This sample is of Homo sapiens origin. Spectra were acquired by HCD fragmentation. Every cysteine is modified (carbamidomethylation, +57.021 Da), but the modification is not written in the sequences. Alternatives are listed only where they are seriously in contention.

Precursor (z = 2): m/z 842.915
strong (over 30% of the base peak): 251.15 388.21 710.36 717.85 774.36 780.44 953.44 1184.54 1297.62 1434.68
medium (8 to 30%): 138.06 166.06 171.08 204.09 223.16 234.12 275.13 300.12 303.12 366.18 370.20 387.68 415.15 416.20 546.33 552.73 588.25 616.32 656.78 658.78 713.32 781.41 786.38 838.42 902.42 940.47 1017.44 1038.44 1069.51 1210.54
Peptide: IHHLDECPHSQALK
Conf.: 0.99
Chemical formula: C72H113N23O22S
Monoisotopic mass: 1683.8151 Da
Explained intensity: 53%
Backbone bonds with an ion: 9 of 13
Source protein: Anterior gradient protein 2 homolog (AGR2, O95994)
Location: 75-88
Taxon: Homo sapiens
Observed mass: 1683.815 Da
Order taken from the database: P8-H9, S10-A12, L13-K14
Identified fragments: 251.15 is b2, 717.85 is y12^2+, 388.21 is b3, 1184.54 is y10, 1297.62 is y11, 780.44 is y7, 1434.68 is y12, 223.16 is a2, 370.20 is b3-18, 786.38 is y13^2+, 546.33 is y5, 713.32 is b12^2+, 1069.51 is y9, 940.47 is y8, 275.13 is HH internal, 366.18 is HLD internal, 616.32 is b5